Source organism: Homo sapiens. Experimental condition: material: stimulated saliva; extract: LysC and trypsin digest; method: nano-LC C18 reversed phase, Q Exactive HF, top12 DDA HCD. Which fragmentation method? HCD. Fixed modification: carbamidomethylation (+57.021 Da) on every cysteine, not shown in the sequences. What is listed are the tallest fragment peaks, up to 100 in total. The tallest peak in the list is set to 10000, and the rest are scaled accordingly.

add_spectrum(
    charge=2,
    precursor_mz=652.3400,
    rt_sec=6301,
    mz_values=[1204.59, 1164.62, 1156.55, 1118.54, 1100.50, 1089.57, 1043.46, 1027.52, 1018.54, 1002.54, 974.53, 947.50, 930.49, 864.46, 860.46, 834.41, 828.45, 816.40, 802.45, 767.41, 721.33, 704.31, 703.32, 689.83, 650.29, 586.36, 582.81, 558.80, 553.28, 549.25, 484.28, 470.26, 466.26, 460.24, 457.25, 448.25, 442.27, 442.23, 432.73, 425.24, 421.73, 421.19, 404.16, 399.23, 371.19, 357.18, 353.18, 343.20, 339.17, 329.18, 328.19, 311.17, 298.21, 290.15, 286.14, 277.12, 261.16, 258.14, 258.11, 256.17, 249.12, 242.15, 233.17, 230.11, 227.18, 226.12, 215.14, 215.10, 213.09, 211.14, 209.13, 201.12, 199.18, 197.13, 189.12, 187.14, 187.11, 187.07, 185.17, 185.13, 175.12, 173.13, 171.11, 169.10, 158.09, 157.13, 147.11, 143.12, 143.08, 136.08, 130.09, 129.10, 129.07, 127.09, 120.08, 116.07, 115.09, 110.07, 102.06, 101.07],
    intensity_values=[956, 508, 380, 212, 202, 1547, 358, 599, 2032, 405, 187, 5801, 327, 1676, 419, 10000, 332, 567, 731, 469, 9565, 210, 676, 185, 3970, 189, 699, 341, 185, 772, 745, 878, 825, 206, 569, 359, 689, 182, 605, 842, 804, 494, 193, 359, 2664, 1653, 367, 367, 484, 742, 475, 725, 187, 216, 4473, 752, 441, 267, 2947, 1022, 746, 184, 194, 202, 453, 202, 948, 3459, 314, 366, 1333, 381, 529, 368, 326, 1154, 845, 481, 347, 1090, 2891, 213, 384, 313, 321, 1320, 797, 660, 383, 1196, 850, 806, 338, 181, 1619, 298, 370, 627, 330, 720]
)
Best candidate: VDAALLATQMDR
Probability: 0.99
Mass error: +4.0 ppm; Intensity explained: 67%; Bond coverage: 11 of 11; Organism: Homo sapiens; Precursor neutral mass: 1302.665 Da
Explained peaks: imm. Q at 101.07, int AA-CO at 115.09, int AA at 143.08, int AL-CO at 157.13, y(1)-NH3 at 158.09, y(1) at 175.12, int AL at 185.13, int DA at 187.07, a(2) at 187.11, int LL-CO at 199.18, b(2) at 215.10, int LL at 227.18, int TQ at 230.11, int AAL at 256.17, int DAA at 258.11, a(3) at 258.14, b(3) at 286.14, y(2) at 290.15, int ALL at 298.21, a(4) at 329.18, b(4)-H2O at 339.17, b(4) at 357.18, int DAAL at 371.19, y(3)-NH3 at 404.16, y(3) at 421.19, a(5) at 442.27, b(5) at 470.26, y(4) at 549.25, y(5) at 650.29, y(6)-H2O at 703.32, y(6)-NH3 at 704.31, y(6) at 721.33, y(7)-H2O at 816.40, y(7) at 834.41, y(8) at 947.50, y(9) at 1018.54, y(10) at 1089.57, y(11) at 1204.59